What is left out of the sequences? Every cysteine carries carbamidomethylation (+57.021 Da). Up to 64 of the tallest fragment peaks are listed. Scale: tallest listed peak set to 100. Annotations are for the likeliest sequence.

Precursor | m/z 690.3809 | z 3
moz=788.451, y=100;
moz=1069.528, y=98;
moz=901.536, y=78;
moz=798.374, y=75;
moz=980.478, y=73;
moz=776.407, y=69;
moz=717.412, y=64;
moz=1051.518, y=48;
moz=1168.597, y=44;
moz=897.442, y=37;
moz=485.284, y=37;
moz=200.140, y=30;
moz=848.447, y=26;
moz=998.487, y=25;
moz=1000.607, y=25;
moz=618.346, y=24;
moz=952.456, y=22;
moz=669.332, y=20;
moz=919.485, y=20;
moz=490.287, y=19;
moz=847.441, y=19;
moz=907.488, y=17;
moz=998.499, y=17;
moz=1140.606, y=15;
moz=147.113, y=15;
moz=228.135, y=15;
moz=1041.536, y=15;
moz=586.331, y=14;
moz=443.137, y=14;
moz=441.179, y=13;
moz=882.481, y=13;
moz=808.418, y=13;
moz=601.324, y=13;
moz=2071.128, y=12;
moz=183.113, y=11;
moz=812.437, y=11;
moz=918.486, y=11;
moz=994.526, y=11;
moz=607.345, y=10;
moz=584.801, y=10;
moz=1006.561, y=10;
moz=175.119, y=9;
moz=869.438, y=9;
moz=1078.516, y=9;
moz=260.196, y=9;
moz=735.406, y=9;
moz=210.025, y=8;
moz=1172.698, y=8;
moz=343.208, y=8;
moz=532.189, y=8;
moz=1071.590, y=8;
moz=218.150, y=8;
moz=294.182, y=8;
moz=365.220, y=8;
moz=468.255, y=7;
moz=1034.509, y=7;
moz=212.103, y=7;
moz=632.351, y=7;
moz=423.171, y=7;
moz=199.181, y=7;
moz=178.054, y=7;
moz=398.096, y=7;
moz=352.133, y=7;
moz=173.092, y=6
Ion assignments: y1 +R 175.119; y6 618.346; y8 +LG 788.451; y9 +L 901.536; y15++ 735.406; b12 1168.597; y6-NH3 601.324; y18-H2O++ 869.438; b2-H2O 183.113; b8-H2O 808.418
Plausible peptides:
#1 ISLTQGPEAAAELLGSVGLSR: very likely, 90%
Formula: C89H153N25O31; Calculated mass: 2068.1164 Da; Precursor mass error: +2.1 ppm; Intensity explained: 22%; Bond coverage: 5 of 20; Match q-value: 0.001; Taxon: Chlamydomonas reinhardtii; Order taken from the database: I1-G6, P7-E12, L14-G15, S16-S20

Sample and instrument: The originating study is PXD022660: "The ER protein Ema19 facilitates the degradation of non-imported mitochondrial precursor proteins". Species in the dataset: Chlamydomonas reinhardtii and Saccharomyces cerevisiae. Experimental condition: material: cell lysate; medium: full medium with 2% glucose; extract: GFP-Trap co-immunoprecipitation, on-bead tryptic digest. Digested with trypsin. Data acquired on Q Exactive HF. Fragment peaks have been charge-reduced to 1+ wherever their charge could be determined.